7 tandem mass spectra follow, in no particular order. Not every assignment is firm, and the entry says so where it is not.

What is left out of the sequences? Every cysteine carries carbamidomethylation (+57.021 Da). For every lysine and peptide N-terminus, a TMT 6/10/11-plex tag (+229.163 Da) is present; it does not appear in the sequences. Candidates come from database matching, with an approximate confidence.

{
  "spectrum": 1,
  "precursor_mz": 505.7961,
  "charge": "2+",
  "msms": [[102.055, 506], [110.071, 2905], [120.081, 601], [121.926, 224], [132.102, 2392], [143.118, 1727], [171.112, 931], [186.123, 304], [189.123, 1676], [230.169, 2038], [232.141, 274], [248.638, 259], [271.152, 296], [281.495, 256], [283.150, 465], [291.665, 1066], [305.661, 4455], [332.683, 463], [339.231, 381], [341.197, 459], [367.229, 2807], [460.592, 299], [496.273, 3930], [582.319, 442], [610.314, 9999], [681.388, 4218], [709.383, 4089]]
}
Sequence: HENVIGI (50%) / HENVIGL (50%)
Mass alone cannot separate the I and L versions.
Peaks accounted for (best match):
ion	m/z
E immonium	102.055
H immonium	110.071
y1+	132.102
y2-H2O+	171.112
y2+	189.123
whole tag	230.169
a1+	339.231
b1+	367.229
b2+	496.273
a3+	582.319
b3+	610.314
a4+	681.388
b4+	709.383

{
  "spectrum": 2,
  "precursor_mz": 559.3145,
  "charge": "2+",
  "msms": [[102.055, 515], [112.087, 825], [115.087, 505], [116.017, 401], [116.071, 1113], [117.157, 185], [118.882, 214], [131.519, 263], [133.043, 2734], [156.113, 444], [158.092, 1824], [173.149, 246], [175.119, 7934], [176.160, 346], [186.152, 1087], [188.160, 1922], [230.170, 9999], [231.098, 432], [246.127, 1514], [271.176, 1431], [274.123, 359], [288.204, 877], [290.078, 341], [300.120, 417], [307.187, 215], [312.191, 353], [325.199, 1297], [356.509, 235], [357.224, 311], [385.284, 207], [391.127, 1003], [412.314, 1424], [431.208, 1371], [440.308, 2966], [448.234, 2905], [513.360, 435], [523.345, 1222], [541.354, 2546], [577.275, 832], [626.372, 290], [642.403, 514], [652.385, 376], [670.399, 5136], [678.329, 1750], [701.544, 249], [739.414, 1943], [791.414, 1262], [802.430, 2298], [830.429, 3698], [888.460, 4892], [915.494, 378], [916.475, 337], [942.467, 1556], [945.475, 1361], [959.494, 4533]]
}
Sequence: PLTECIR (99%)
PTMs: only the fixed ones
Molecular formula: C45[13C]4H85N12[15N]O14S
Monoisotopic mass: 1116.6164 Da
Source protein: Adenosine kinase (ADK, P55263)
Location: 332-338
Peaks accounted for:
ion	m/z
E immonium	102.055
R-NH3 immonium	112.087
C(cam) immonium	133.043
y1-NH3+	158.092
y1+	175.119
whole tag	230.170
internal TE	231.098
internal CI-CO	246.127
y2-NH3+	271.176
internal CI	274.123
y2+	288.204
internal TEC	391.127
a2+	412.314
y3-NH3+	431.208
b2+	440.308
y3+	448.234
a3+	513.360
b3-H2O+	523.345
b3+	541.354
y4+	577.275
a4+	642.403
b4-H2O+	652.385
b4+	670.399
y5+	678.329
y6+	791.414
a5+	802.430
b5+	830.429

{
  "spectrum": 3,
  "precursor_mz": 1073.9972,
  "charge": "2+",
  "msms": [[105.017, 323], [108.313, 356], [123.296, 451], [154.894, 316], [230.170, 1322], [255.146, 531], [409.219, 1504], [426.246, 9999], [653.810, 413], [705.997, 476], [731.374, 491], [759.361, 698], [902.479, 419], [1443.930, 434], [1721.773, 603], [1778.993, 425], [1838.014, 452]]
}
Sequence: PGGSCAPCGGDLTFDPGPR (60%)
Peaks accounted for:
ion	m/z
whole tag	230.170
y2-NH3+	255.146
y4-NH3+	409.219
y4+	426.246
a6+	731.374
b6+	759.361
y8+	902.479
b15+	1721.773

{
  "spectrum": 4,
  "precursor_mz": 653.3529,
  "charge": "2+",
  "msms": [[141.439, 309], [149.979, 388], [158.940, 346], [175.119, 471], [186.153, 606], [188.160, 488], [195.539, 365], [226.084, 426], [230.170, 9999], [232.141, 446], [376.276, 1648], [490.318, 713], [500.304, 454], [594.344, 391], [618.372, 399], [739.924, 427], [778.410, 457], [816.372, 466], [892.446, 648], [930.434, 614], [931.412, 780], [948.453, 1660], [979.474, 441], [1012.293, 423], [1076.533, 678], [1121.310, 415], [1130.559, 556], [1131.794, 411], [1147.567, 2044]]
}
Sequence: PSNCQNK (99%)
PTMs: only the fixed ones
Molecular formula: C48[13C]8H94N14[15N]2O17S
Monoisotopic mass: 1304.6913 Da
Source protein: Aurora kinase A (AURKA, O14965)
Location: 390-396
Peaks accounted for:
ion	m/z
whole tag	230.170
y1+	376.276
y2+	490.318
a3+	500.304
y3+	618.372
y4+	778.410
b5+	816.372
y5+	892.446
b6+	930.434
y6+	979.474

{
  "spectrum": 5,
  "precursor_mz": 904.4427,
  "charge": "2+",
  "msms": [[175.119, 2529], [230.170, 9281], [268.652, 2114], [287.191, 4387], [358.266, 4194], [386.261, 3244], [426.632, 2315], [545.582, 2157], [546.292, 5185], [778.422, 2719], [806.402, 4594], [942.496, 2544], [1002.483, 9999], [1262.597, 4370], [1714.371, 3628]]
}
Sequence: GVCPYPGMTNQQAR (90%)
PTMs: only the fixed ones
Molecular formula: C73[13C]4H123N22[15N]O23S2
Monoisotopic mass: 1806.8708 Da
Source protein: Tyrosine-protein kinase Fer (FER, P16591)
Location: 757-770
Peaks accounted for:
ion	m/z
y1+	175.119
whole tag	230.170
b1+	287.191
a2+	358.266
b2+	386.261
b3+	546.292
b5+	806.402
y9+	1002.483
y11+	1262.597

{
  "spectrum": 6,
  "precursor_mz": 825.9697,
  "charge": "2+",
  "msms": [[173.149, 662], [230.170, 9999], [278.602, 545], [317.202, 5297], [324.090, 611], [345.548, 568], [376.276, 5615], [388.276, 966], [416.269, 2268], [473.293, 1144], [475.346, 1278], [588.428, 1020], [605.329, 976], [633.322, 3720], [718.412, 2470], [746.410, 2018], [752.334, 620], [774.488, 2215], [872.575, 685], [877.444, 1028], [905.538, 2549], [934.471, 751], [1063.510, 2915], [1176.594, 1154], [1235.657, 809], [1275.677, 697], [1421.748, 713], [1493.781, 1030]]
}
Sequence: SVGCIMGELVK (99%)
PTMs: only the fixed ones
Molecular formula: C66[13C]8H129N15[15N]2O20S2
Monoisotopic mass: 1649.9250 Da
Source protein: Mitogen-activated protein kinase 9 (MAPK9, P45984)
Location: 210-220
Peaks accounted for:
ion	m/z
whole tag	230.170
b1+	317.202
y1+	376.276
a2+	388.276
b2+	416.269
b3+	473.293
y2+	475.346
y3+	588.428
a4+	605.329
b4+	633.322
a5+	718.412
b5+	746.410
y5+	774.488
b6+	877.444
y6+	905.538
b7+	934.471
b8+	1063.510
b9+	1176.594
y9+	1235.657
b10+	1275.677

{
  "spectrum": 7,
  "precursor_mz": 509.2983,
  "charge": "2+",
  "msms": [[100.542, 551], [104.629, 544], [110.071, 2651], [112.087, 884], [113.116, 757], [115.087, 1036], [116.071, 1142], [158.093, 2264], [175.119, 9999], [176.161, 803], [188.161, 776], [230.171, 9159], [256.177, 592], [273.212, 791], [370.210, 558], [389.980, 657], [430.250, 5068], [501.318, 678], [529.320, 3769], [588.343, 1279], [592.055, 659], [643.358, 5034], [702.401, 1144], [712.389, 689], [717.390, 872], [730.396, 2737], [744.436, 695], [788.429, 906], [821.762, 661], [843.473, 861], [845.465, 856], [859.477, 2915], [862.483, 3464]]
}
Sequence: AEVNSLR (99%)
PTMs: only the fixed ones
Molecular formula: C40[13C]4H77N12[15N]O14
Monoisotopic mass: 1016.5817 Da
Peaks accounted for:
ion	m/z
R-NH3 immonium	112.087
y1-NH3+	158.093
y1+	175.119
whole tag	230.171
a1+	273.212
b2+	430.250
a3+	501.318
b3+	529.320
y5+	588.343
b4+	643.358
a5+	702.401
b5-H2O+	712.389
y6+	717.390
b5+	730.396
b6+	843.473

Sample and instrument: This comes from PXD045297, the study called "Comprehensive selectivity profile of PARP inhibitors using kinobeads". Sample species: Homo sapiens. Protein cleavage by trypsin.